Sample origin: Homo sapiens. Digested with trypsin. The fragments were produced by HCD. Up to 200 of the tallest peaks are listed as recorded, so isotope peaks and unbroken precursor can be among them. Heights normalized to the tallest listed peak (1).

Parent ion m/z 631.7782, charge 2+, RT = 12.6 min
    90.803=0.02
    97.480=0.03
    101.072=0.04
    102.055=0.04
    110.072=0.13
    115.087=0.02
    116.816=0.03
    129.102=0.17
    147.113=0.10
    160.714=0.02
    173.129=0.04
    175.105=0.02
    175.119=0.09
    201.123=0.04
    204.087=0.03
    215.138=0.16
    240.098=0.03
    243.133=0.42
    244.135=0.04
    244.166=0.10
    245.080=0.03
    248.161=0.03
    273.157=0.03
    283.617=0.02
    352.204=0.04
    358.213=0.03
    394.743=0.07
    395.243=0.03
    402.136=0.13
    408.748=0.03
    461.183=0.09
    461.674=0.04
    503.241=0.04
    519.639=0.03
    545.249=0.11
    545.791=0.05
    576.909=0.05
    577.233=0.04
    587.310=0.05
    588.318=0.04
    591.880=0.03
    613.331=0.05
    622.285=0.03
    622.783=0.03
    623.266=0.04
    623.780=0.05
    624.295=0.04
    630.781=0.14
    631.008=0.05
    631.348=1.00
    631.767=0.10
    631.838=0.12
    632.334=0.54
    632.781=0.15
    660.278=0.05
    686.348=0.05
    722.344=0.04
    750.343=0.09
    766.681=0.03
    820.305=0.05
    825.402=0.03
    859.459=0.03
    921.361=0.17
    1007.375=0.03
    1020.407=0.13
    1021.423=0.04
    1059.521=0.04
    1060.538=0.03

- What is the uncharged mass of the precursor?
  That works out to 1261.542 Da: (m/z − 1.00728) × 2.

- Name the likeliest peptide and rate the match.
  IEVTC(+57.02)N(+0.98)HC(+57.02)TK [almost certain, 99%]

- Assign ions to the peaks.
  Imm-E 102.055, Imm-H 110.072, y_1-18 129.102, y_1 147.113, internal VT-28 173.129, internal VT 201.123, a_2 215.138, b_2 243.133, b_2 isotope 244.135, y_2 248.161, y_7(2+) 461.183, y_4 545.249, precursor-17(2+) 623.266, y_5 660.278, y_6 820.305, y_7 921.361, y_8 1020.407

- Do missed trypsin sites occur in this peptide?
  No.

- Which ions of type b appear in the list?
  b2.